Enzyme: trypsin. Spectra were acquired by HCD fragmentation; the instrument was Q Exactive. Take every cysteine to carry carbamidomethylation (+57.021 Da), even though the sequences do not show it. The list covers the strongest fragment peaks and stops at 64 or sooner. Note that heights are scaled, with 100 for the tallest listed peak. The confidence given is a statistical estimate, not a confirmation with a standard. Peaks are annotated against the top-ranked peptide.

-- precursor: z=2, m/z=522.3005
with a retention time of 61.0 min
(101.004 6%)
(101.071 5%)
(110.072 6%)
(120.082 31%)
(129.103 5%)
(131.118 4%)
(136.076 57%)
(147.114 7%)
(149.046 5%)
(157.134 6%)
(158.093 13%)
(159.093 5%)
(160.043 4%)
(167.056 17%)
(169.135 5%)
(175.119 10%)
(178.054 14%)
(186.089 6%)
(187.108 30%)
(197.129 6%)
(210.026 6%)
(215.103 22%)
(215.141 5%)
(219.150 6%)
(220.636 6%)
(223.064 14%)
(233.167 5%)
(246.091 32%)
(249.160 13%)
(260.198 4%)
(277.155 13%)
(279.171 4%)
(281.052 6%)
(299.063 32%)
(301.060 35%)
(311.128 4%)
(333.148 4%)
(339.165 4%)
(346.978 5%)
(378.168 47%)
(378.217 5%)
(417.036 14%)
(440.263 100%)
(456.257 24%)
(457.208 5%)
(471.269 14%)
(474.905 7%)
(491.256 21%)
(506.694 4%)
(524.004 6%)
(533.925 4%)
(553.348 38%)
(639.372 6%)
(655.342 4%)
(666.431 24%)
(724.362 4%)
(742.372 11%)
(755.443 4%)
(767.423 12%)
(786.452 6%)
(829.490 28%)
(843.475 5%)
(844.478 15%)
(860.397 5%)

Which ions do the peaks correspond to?
y(4) 440.263, Imm-Y 136.076, b(3) 378.168, y(5) 553.348, a(2) 187.108, y(7) 829.490, y(6) 666.431, b(2) 215.103, b(4) 491.256, internal-YL 277.155, y(1)-17 158.093, internal-YL-28 249.160, y(1) 175.119, y(4)^2 220.636

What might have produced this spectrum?
1. DVYLLPPAR (firm)